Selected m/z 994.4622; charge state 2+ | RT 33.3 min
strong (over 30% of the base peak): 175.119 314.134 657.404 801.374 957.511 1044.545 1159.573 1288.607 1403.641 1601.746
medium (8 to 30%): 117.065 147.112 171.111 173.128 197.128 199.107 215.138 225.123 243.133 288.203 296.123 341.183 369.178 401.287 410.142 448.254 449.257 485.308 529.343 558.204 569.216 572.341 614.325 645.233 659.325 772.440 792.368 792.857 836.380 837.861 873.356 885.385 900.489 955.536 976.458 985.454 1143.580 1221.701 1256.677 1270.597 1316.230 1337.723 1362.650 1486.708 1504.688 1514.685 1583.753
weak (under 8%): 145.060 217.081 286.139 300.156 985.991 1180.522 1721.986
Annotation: 175.119 y1+, 288.203 y2+, 401.287 y3+, 529.343 y4+, 657.404 y5+, 900.489 y7+, 957.511 y8+, 1044.545 y9+, 1159.573 y10+, 1288.607 y11+, 1403.641 y12+, 1504.688 y13+, 1601.746 y14+, 801.374 y14++, 243.133 b2+, 300.156 b3+, 1270.597 y11-H2O+, 792.368 y14-H2O++, 792.857 y14-NH3++, 836.380 y15-NH3++, 225.123 b2-H2O+, 369.178 b4-H2O+, 215.138 a2+, 985.454 prec-H2O++, 117.065 int(GS-CO), 145.060 int(GS), 171.111 int(LG), 199.107 int(PT), 217.081 int(TD), 286.139 int(SPT), 296.123 int(PTD-H2O), 314.134 int(PTD), 558.204 int(PTDED), 645.233 int(PTDEDS)
Leading candidate: ELGSPTDEDSGQDQQLLR
Assignment confidence: 0.99
Calculated monoisotopic mass: 1986.9130 Da
Neutral mass: 1986.910 Da
Residues whose order the peaks leave open: E1-L2, Q12-D13

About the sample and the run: Recorded for this sample: run type: standard. Ions fragmented via HCD. Material: synthetic peptides.